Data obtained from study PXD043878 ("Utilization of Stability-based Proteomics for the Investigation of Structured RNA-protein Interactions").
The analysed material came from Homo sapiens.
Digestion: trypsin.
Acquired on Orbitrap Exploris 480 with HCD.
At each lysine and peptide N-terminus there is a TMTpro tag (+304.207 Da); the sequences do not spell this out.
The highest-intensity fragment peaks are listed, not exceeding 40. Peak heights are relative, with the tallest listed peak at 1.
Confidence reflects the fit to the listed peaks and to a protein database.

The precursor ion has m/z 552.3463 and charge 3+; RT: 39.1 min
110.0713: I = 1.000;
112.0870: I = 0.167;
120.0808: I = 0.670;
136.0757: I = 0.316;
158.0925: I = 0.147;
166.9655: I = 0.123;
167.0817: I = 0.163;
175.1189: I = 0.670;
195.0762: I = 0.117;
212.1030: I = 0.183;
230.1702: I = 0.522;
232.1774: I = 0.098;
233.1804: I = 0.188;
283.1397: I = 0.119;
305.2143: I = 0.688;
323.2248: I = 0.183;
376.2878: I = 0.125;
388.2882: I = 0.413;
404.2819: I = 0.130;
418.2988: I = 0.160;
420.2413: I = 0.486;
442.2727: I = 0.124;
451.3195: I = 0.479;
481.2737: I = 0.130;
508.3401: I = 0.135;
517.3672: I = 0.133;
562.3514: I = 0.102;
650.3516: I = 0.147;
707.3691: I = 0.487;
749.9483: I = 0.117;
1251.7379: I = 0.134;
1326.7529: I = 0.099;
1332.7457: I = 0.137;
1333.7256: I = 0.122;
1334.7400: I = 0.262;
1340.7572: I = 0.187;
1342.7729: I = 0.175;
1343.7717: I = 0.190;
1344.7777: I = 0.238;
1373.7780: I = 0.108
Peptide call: VMATIEKVR
Confidence: good
Alternative assignments: none
Modifications: only the fixed ones; Elemental formula: C61[13C]14H133N15[15N]4O19S; Calculated monoisotopic mass: 1654.0097 Da; Matched intensity: 20%; Bonds covered: 2 of 8; Taxon: Homo sapiens
Ion assignments: tag ion = 305.2143, y1 = 175.1189, imm R-NH3 = 112.0870, y1-NH3 = 158.0925, y8 = 1251.7379, b1 = 404.2819, a1 = 376.2878